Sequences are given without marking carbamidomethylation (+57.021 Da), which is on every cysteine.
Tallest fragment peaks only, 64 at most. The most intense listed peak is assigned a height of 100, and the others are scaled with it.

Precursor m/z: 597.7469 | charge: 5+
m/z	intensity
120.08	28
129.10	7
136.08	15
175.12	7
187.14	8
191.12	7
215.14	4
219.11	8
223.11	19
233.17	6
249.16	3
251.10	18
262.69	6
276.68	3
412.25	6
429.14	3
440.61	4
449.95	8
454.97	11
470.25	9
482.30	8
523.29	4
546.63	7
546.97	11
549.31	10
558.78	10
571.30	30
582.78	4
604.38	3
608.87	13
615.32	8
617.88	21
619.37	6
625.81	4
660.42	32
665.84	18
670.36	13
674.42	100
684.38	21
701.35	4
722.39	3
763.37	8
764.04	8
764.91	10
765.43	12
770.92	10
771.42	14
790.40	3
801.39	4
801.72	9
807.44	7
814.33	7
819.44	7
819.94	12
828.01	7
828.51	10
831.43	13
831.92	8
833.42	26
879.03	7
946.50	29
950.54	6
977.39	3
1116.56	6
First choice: RKGLPPIRTQSLPPITLGNNFLTASHR, high
Molecular formula: C133H222N42O36
Matched intensity: 52%
Species: Homo sapiens
Precursor neutral mass: 2983.698 Da
Peak annotations: immonium F = 120.08, y1 = 175.12, int(IT-CO) = 187.14, int(IT) = 215.14, b5++ = 276.68, b11+++ = 412.25, b12+++ = 449.95, y4 = 470.25, b13+++ = 482.30, y15+++ = 546.63, y15+++ isotope = 546.97, y10++ = 558.78, y5 = 571.30, b11-H2O++ = 608.87, b11++ = 617.88, y12++ = 665.84, b12++ = 674.42, y6 = 684.38, y13++ = 722.39, y14++ = 770.92, y14++ isotope = 771.42, y15++ = 819.44, y15++ isotope = 819.94, b15++ = 828.01, b15++ isotope = 828.51, y10 = 1116.56

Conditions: This sample is of Homo sapiens origin. Peptides were fragmented with HCD.